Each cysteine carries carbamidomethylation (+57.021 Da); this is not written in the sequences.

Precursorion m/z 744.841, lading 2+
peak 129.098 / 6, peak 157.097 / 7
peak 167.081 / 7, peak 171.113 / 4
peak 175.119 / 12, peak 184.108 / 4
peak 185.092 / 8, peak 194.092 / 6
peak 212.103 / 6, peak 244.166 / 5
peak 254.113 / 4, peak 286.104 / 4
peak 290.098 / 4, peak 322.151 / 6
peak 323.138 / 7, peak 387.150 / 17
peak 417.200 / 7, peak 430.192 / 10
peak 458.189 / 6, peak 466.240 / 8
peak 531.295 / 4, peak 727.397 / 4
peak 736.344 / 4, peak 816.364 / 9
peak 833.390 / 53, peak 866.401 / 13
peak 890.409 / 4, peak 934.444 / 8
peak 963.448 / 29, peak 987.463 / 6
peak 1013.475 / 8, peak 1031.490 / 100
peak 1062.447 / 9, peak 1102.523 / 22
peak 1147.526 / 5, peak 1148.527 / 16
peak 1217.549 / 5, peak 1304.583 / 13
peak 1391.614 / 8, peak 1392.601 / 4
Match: PSSDAPTPGSSCGIR, probability 99%
PTMs: only the fixed ones
Calculated mass: 1487.6675 Da
Matched intensity: 68%
Cleavages seen: 9 of 14
Precursor neutral mass: 1487.667 Da
Residues whose order the peaks leave open: G9-I14
Identified fragments: y10 1031.490, y8 833.390, y11 1102.523, b4 387.150, y13 1304.583, y1 175.119, a5 430.192, y8-NH3 816.364, y10-H2O 1013.475, b2 185.092, y9 934.444, y14 1391.614, b2-H2O 167.081, a2 157.097, y8²⁺ 417.200, b5 458.189, y12 1217.549, b3-H2O 254.113, internal GI 171.113, y7 736.344, internal SSD 290.098

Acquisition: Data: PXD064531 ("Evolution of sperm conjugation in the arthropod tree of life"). The study traces how sperm conjugation evolved across arthropods and uses comparative proteomics of spermatostyles (sperm conjugate structures) from true bugs to test for molecular convergence with beetles. Spermatostyles pooled from several males were prepared in two replicate samples per species, each split into four gel slices. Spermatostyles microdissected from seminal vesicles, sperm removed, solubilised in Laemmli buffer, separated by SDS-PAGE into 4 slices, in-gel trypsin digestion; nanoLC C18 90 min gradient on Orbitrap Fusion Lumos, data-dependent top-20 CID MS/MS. Sample details: organism: Cuerna striata; material: spermatostyles (pooled from several males); extract: SDS-PAGE gel slice, in-gel tryptic digest; fraction: gel slice 2. Proteins were subjected to digestion with trypsin. The peptides were measured on Orbitrap Fusion Lumos.